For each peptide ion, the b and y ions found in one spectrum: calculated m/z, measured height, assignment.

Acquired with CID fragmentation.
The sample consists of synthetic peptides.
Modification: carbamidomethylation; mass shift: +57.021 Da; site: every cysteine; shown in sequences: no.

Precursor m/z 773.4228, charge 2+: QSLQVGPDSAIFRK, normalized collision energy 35
545.306 7 y(10)^2
665.878 14 y(12)^2
700.370 29 b(13)^2
709.394 14 y(13)^2
721.436 64 y(6)
825.410 14 b(8)
933.515 29 y(8)
990.537 100 y(9)
1089.605 29 y(10)

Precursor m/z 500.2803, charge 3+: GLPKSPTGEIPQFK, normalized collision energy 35
171.113 6 b(2)
260.150 2 y(4)^2
316.692 1 y(5)^2
409.724 2 y(7)^2
434.232 3 b(9)^2
490.774 28 b(10)^2
519.293 22 y(4)
632.377 2 y(5)
664.864 100 y(12)^2
676.864 1 b(13)^2
681.393 1 b(7)
867.457 5 b(9)

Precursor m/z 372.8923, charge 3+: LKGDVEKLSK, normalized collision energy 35
147.113 2 y(1)
234.145 3 y(2)
238.166 2 y(4)^2
242.186 5 b(2)
347.229 7 y(3)
352.221 38 y(6)^2
409.735 2 y(7)^2
414.235 12 b(4)
438.245 100 y(8)^2
442.266 3 b(8)^2
475.324 6 y(4)
485.782 4 b(9)^2
502.293 33 y(9)^2
513.303 2 b(5)
604.366 3 y(5)
642.346 3 b(6)

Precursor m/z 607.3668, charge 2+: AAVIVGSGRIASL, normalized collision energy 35
219.134 28 y(2)
242.150 12 b(3)
290.171 7 y(3)
355.234 28 b(4)
403.255 13 y(4)
406.243 7 b(9)^2
430.253 2 y(9)^2
454.302 53 b(5)
462.785 16 b(10)^2
486.795 8 y(10)^2
498.303 44 b(11)^2
511.324 27 b(6)
536.330 13 y(11)^2
541.819 100 b(12)^2
559.356 11 y(5)
571.848 6 y(12)^2
598.356 63 b(7)
616.378 30 y(6)
655.377 4 b(8)
703.410 26 y(7)
760.431 96 y(8)
811.478 35 b(9)
859.500 38 y(9)
924.562 33 b(10)
972.584 11 y(10)
995.600 94 b(11)
1082.632 4 b(12)

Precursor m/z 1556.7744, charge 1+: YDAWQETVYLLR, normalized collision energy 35
764.466 7 y(6)
893.509 1 y(7)
1207.647 2 y(9)
1278.684 100 y(10)

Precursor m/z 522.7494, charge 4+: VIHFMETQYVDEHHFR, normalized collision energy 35
199.440 2 y(4)^3
213.160 3 b(2)
230.127 4 y(3)^2
298.656 3 y(4)^2
314.667 1 b(5)^2
322.187 2 y(2)
350.219 3 b(3)
363.178 27 y(5)^2
368.174 14 y(8)^3
379.189 8 b(6)^2
410.860 7 y(9)^3
420.691 27 y(6)^2
429.713 14 b(7)^2
444.542 21 y(10)^3
459.246 5 y(3)
470.225 38 y(7)^2
487.557 3 y(11)^3
493.742 40 b(8)^2
497.287 10 b(4)
551.757 100 y(8)^2
575.273 13 b(9)^2
580.260 4 y(13)^3
596.305 4 y(4)
615.786 21 y(9)^2
624.808 6 b(10)^2
625.946 18 y(14)^3
628.328 5 b(5)
638.626 1 b(15)^3
663.641 3 y(15)^3
666.310 22 y(10)^2
682.321 9 b(11)^2
730.831 3 y(11)^2
757.370 15 b(6)
840.375 4 y(6)
858.418 5 b(7)
986.476 5 b(8)

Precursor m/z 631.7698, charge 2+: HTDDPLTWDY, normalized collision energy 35
182.081 5 y(1)
297.108 53 y(2)
390.680 2 b(7)^2
469.168 15 b(4)
483.187 61 y(3)
483.719 13 b(8)^2
541.233 18 b(9)^2
566.221 3 b(5)
584.235 40 y(4)
679.305 63 b(6)
780.352 100 b(7)
794.372 10 y(6)
966.432 88 b(8)
1081.458 42 b(9)